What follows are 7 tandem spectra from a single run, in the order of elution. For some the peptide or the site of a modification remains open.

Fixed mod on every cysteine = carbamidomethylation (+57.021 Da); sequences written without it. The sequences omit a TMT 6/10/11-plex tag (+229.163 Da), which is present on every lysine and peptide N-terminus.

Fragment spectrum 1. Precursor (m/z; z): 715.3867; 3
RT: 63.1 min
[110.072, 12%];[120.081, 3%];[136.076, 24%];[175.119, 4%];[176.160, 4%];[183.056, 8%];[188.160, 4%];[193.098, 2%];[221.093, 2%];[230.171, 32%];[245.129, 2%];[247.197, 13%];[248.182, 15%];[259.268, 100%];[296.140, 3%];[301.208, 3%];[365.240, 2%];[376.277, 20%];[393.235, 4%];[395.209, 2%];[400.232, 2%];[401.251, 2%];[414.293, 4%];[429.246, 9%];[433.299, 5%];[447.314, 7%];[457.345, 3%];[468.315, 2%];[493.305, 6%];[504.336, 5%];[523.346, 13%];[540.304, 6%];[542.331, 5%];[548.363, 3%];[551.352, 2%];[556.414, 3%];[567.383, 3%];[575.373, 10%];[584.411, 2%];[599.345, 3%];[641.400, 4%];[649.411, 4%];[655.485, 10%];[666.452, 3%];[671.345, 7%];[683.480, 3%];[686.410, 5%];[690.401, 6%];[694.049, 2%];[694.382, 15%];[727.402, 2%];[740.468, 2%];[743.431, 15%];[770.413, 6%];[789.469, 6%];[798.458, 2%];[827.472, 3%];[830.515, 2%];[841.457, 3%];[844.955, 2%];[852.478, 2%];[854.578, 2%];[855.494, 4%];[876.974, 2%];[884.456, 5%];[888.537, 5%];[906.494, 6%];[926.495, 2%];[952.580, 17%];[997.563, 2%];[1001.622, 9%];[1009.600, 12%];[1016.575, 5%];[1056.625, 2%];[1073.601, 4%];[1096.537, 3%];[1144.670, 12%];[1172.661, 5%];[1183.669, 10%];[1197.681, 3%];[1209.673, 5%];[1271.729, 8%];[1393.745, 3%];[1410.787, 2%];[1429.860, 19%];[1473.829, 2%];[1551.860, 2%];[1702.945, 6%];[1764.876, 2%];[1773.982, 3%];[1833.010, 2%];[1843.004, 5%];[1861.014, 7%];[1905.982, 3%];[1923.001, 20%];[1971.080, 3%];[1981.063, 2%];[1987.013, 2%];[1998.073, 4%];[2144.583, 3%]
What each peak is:
m/z 376.277: y1 +K
m/z 523.346: y2 +F
m/z 686.410: y3 +Y
m/z 743.431: y4 +G
m/z 906.494: y5 +Y
m/z 584.411: b3 +RVV
m/z 683.480: b4 +V
m/z 830.515: b5 +M(ox)
m/z 1016.575: b7 +AD
m/z 1073.601: b8 +G
m/z 468.315: b2-NH3
m/z 567.383: b3-NH3
m/z 666.452: b4-NH3
m/z 952.580: b7-CH4SO
m/z 1009.600: b8-CH4SO
m/z 1172.661: b9-CH4SO
m/z 457.345: a2
m/z 556.414: a3
m/z 655.485: a4
m/z 120.081: Imm-F
m/z 136.076: Imm-Y
m/z 230.171: cleaved tag
Match: RVVVM(ox)ADGYYGYFK via the M+2 peak
Posterior probability: 0.99

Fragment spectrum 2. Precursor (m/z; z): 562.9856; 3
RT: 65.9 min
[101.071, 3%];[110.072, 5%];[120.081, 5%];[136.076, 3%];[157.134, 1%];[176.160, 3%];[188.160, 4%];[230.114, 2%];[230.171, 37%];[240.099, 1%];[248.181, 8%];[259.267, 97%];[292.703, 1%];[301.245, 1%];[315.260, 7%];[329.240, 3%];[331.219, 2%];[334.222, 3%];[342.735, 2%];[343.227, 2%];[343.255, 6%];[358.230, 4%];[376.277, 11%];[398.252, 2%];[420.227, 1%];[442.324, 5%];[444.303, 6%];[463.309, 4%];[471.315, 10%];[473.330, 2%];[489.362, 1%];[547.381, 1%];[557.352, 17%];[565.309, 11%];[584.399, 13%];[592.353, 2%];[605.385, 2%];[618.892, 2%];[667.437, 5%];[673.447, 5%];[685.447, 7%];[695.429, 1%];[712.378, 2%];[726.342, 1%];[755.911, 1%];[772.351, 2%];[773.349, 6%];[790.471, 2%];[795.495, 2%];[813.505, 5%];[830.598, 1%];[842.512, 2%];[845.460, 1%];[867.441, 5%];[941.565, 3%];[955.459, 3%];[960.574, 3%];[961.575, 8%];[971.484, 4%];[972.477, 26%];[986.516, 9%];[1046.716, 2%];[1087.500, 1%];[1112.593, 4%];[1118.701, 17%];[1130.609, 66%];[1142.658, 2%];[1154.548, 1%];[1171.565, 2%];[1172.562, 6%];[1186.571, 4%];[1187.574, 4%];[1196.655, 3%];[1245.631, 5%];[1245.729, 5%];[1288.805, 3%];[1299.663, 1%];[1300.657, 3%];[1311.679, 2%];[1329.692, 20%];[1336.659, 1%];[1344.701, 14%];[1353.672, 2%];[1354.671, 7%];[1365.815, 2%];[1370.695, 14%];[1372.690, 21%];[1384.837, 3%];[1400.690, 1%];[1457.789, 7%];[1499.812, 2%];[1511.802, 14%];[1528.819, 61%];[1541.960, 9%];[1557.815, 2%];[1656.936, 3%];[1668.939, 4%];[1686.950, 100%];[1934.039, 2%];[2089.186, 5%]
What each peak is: no assignments
Match: none found

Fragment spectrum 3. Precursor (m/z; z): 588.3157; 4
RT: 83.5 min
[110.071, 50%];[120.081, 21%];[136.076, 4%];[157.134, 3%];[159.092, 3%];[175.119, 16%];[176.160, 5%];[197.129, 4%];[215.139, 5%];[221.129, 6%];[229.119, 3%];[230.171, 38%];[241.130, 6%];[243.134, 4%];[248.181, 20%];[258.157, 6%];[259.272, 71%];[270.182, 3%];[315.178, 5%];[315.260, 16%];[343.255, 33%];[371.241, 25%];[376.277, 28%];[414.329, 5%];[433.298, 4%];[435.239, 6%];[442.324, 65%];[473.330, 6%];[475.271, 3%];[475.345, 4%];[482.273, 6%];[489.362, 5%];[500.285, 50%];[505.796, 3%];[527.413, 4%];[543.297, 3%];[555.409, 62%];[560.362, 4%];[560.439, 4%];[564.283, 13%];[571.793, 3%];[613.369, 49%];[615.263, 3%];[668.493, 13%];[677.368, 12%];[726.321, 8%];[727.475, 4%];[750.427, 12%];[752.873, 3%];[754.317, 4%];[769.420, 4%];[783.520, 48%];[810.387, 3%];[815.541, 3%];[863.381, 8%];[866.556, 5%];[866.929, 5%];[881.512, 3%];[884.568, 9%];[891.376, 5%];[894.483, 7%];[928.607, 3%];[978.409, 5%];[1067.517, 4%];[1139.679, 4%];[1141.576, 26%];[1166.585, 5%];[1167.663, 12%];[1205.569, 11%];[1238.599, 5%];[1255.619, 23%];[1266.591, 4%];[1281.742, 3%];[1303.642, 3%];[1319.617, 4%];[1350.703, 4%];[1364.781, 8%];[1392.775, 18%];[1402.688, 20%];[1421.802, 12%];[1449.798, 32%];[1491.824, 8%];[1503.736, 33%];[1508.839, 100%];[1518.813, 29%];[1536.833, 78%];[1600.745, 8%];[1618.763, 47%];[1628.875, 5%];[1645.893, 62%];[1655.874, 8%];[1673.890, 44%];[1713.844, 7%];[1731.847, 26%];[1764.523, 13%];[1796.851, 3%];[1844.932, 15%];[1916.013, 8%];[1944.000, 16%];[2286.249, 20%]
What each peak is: no assignments
Match: no peptide assigned

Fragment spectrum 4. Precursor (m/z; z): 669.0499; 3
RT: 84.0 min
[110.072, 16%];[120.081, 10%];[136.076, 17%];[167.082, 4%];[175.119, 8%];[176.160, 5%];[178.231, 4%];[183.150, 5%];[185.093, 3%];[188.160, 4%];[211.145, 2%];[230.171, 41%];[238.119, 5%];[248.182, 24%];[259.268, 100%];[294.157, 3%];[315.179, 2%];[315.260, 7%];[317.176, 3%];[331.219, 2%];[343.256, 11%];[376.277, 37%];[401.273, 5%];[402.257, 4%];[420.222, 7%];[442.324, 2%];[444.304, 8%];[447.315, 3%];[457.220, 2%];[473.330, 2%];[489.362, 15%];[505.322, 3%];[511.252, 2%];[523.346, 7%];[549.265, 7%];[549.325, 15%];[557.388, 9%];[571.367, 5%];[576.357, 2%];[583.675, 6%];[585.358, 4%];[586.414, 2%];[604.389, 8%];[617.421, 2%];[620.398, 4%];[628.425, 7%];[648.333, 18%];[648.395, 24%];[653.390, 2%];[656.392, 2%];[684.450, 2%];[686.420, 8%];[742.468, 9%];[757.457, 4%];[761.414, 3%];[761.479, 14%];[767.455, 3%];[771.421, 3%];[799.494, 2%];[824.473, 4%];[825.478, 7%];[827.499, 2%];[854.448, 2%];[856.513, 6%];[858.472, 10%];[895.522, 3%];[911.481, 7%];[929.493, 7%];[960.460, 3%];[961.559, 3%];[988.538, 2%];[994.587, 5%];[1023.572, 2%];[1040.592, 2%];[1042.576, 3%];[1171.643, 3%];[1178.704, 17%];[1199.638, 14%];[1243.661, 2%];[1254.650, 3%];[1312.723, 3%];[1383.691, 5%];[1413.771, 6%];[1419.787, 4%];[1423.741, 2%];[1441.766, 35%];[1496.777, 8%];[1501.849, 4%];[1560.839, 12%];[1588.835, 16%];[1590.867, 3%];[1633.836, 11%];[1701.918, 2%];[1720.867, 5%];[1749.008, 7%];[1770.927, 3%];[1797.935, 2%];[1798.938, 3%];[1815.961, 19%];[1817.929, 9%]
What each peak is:
m/z 376.277: y1 +K
m/z 523.346: y2 +F
m/z 799.494: y4 +LY
m/z 1419.787: y10
m/z 585.358: b4
m/z 656.392: b5 +A
m/z 771.421: b6 +D
m/z 929.493: b8 +GT
m/z 1042.576: b9 +I
m/z 911.481: b8-H2O
m/z 401.273: a2
m/z 120.081: Imm-F
m/z 136.076: Imm-Y
m/z 230.171: cleaved tag
Match: QAGVADGTIYLYFK via the M+1 peak
Posterior probability: 0.90

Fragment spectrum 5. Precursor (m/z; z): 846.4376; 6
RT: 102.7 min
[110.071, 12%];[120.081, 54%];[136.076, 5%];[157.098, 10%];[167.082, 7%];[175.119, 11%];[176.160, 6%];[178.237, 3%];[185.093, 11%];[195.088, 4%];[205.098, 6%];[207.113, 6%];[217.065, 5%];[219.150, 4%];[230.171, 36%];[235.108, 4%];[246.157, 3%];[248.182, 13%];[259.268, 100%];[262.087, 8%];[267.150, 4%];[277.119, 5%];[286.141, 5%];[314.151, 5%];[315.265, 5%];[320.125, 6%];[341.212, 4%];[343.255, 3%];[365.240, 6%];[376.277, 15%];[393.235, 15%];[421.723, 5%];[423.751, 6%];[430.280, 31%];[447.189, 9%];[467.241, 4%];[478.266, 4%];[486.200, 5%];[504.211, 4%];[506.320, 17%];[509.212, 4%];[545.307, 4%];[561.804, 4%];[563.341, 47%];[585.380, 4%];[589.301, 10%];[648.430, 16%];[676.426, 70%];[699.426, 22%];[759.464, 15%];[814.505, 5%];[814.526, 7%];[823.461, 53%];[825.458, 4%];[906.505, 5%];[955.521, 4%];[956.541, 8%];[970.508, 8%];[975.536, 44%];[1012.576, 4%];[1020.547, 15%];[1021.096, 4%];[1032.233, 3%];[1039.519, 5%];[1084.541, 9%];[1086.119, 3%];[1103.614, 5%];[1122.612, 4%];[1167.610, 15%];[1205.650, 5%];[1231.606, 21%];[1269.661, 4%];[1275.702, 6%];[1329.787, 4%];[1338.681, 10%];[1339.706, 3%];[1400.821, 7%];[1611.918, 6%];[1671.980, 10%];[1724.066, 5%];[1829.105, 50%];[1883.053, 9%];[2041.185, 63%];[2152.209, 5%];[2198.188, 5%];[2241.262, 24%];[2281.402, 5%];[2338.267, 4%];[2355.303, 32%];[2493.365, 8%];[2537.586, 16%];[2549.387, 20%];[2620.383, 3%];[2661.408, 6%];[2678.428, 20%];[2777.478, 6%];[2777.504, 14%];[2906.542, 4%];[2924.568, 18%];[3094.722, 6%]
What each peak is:
m/z 175.119: y1 +R
m/z 246.157: y2 +A
m/z 430.280: y4 +AI
m/z 545.307: y5 +D
m/z 1400.821: y10
m/z 1829.105: y12 +KA
m/z 2041.185: y14 +PD
m/z 1021.096: y14++
m/z 2241.262: y16 +AE
m/z 2355.303: y17 +N
m/z 2549.387: y19 +GH
m/z 2678.428: y20 +E
m/z 2777.504: y21 +V
m/z 2924.568: y22 +F
m/z 975.536: y22+++
m/z 1032.233: y24+++ +GI
m/z 393.235: b1 +Y
m/z 506.320: b2 +I
m/z 563.341: b3 +G
m/z 676.426: b4 +I
m/z 823.461: b5 +M(ox)
m/z 1012.576: y14-NH3++
m/z 2152.209: y15-H2O
m/z 2338.267: y17-NH3
m/z 2661.408: y20-NH3
m/z 2906.542: y22-H2O
m/z 759.464: b5-CH4SO
m/z 365.240: a1
m/z 648.430: a4
m/z 157.098: internal GV
m/z 167.082: internal PS-H2O
m/z 185.093: internal PS
m/z 195.088: internal GH
m/z 205.098: internal FG
m/z 207.113: internal SF-CO
m/z 235.108: internal SF
m/z 277.119: internal FE
m/z 286.141: internal VEG
m/z 110.071: Imm-H
m/z 120.081: Imm-F
m/z 136.076: Imm-Y
m/z 230.171: cleaved tag
Match: YIGIM(ox)MN(deam)FFGVPSFEGIFVEGHNAEPDKAQQIKEDAIAR
Posterior probability: 0.65
Runners-up: YIGIM(ox)MNFFGVPSFEGIFVEGHNAEPDKAQQIKEDAIAR via the M+1 peak (prob. 0.25)
Deamidation and a 13C precursor both add about 1 Da.

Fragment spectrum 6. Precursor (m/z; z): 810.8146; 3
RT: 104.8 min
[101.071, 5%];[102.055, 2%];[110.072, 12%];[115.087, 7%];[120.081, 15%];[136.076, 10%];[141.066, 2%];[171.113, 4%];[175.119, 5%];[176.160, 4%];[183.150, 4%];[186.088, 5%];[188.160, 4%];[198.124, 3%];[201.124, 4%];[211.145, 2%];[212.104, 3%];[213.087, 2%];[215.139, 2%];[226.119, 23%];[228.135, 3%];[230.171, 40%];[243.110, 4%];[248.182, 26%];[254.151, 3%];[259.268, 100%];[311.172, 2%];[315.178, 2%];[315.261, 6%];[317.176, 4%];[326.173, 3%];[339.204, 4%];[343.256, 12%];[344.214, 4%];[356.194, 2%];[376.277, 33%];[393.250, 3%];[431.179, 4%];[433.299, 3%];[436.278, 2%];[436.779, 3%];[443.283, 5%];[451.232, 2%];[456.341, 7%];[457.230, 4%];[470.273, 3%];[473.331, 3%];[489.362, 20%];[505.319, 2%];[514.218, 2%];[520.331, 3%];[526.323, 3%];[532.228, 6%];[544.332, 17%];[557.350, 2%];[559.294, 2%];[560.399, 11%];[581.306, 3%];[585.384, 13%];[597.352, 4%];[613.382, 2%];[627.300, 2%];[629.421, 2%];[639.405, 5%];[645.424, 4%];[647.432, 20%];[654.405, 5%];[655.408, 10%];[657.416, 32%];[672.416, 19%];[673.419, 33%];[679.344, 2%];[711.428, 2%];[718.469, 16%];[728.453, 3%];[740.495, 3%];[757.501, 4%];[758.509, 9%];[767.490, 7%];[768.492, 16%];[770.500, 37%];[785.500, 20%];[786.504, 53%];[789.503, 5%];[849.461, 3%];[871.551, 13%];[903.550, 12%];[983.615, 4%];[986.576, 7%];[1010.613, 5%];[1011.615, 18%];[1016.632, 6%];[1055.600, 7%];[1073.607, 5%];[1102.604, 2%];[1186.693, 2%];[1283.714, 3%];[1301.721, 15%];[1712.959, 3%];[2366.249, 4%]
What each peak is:
m/z 376.277: y1 +K
m/z 489.362: y2 +L
m/z 560.399: y3 +A
m/z 647.432: y4 +S
m/z 718.469: y5 +A
m/z 789.503: y6 +A
m/z 903.550: y7 +N
m/z 1016.632: y8 +I
m/z 344.214: b1 +N
m/z 443.283: b2 +V
m/z 544.332: b3 +T
m/z 657.416: b4 +I
m/z 770.500: b5 +L
m/z 871.551: b6 +T
m/z 986.576: b7 +N(deam)
m/z 1073.607: b8 +S
m/z 1186.693: b9 +L
m/z 1301.721: b10 +D
m/z 1712.959: b14
m/z 629.421: y4-H2O
m/z 526.323: b3-H2O
m/z 639.405: b4-H2O
m/z 1055.600: b8-H2O
m/z 1283.714: b10-H2O
m/z 431.179: internal N(deam)SLD
m/z 230.171: cleaved tag
Match: NVTILTN(deam)SLDIINAASALK
Posterior probability: 0.99

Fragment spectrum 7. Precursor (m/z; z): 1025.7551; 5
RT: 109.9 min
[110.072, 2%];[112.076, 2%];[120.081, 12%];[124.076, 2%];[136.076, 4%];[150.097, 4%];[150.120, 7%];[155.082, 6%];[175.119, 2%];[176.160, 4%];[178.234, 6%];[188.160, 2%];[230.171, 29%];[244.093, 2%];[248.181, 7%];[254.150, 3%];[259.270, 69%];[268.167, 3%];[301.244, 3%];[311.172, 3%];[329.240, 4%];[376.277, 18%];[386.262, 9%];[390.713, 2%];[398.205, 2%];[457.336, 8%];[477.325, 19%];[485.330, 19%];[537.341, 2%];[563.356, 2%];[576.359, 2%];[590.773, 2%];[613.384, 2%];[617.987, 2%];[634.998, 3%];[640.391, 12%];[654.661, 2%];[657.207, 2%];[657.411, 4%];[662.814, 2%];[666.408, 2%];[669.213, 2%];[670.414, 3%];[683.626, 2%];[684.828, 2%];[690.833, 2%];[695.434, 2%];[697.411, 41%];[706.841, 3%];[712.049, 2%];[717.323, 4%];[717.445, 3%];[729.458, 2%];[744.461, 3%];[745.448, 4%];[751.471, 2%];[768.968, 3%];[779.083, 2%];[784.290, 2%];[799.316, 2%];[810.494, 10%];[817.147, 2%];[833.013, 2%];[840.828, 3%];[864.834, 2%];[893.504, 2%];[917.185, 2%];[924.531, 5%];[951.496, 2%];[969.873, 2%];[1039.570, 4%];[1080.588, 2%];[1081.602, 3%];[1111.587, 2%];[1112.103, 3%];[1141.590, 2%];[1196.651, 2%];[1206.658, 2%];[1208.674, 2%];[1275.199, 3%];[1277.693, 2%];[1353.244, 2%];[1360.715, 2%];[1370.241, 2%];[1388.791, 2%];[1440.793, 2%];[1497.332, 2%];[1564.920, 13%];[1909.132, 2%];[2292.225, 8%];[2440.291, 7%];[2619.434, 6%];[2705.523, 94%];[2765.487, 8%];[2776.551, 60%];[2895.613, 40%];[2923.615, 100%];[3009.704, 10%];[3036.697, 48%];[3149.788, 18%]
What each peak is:
m/z 376.277: y1 +K
m/z 477.325: y2 +T
m/z 640.391: y3 +Y
m/z 697.411: y4 +G
m/z 810.494: y5 +L
m/z 924.531: y6 +N
m/z 1039.570: y7 +D
m/z 1111.587: y27+++
m/z 329.240: b1 +V
m/z 386.262: b2 +G
m/z 485.330: b3 +V
m/z 745.448: b5 +PY
m/z 1564.920: b10
m/z 2705.523: b18
m/z 2776.551: b19 +A
m/z 2923.615: b20 +F
m/z 3036.697: b21 +I
m/z 3149.788: b22 +L
m/z 706.841: y11-NH3++
m/z 301.244: a1
m/z 457.336: a3
m/z 2895.613: a20
m/z 155.082: internal PG
m/z 244.093: internal GDA
m/z 254.150: internal GVP
m/z 268.167: internal LPG
m/z 311.172: internal PGVG
m/z 398.205: internal PGVGS
m/z 120.081: Imm-F
m/z 136.076: Imm-Y
m/z 230.171: cleaved tag
Match: VGVPYFVSEKPEELKEADAFILPGVGSFGDAM(ox)DNLGYTK via the M+2 peak
Posterior probability: 0.80
Runners-up: VGVPYFVSEKPEELKEADAFILP(ox)GVGSFGDAMDNLGYTK via the M+2 peak (prob. 0.10)
The peaks do not settle the modification site.

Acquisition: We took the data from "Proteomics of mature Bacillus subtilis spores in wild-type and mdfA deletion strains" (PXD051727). In terms of species, the sample is from Bacillus subtilis PY79. The sample: strain: PY79; material: mature spores; extract: high pH reversed-phase peptide fraction; fraction: 6. Proteins were cut into peptides with trypsin. The instrument was Orbitrap Fusion.